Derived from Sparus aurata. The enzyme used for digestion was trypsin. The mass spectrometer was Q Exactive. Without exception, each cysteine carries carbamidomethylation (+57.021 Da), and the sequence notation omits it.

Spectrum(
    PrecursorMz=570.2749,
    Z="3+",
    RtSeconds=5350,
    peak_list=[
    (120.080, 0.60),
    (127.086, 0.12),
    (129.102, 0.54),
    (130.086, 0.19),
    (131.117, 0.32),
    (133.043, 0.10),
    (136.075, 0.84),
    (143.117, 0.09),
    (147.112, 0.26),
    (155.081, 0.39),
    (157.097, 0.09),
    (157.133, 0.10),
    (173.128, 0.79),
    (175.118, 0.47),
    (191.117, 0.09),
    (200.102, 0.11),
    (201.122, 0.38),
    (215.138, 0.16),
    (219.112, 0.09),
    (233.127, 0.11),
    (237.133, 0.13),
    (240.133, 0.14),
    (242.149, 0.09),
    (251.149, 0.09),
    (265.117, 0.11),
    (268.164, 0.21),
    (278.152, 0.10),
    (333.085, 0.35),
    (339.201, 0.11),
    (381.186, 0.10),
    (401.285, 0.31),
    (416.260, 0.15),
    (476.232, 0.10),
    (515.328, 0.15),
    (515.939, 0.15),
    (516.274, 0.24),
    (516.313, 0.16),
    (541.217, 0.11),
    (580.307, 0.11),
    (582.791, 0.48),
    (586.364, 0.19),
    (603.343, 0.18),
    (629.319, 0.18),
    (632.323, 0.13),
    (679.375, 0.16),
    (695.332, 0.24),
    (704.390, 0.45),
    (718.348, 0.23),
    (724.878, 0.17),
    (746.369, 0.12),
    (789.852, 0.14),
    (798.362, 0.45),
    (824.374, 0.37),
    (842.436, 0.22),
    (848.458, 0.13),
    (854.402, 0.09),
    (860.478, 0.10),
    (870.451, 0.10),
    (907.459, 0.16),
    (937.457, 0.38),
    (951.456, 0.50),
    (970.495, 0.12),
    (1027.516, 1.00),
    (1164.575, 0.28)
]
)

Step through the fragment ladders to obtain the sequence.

For precursor m/z 570.2749 and charge 3+: neutral mass 1707.803 Da.

Take water plus a proton (19.018) as the start and read the y series from the C-terminus:
y1 175.118: +156.100 = R
y3 401.285: +226.167 = possibly L/I + L/I
y4 516.313: +115.028 = D
y5 679.375: +163.062 = Y
y6 842.436: +163.061 = Y
y7 970.495: +128.059 = Q
y8 1027.516: +57.021 = G
y9 1164.575: +137.059 = H
From the last y ion up to MH+: 544.24 = an unresolved gap

Partial sequence: <544.24>HGQYYD<226.167>R.

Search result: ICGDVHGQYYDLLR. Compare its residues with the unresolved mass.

IC(+57.02)GDV accounts for the 544.24 gap (calc. 544.232).
LL accounts for the 226.167 gap (calc. 226.168).
The peptide's calculated mass is 1707.804 Da.

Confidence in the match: very high, 99%
Ion assignments:
  133.04 immonium C(cam)
  136.08 immonium Y
  175.12 y1
  333.09 int(CGD)
  401.29 y3
  516.31 y4
  582.79 y9^2
  632.32 y10^2
  679.38 y5
  718.35 y12^2
  789.85 y13-NH3^2
  798.36 y13^2
  842.44 y6
  970.50 y7
  1027.52 y8
  1164.58 y9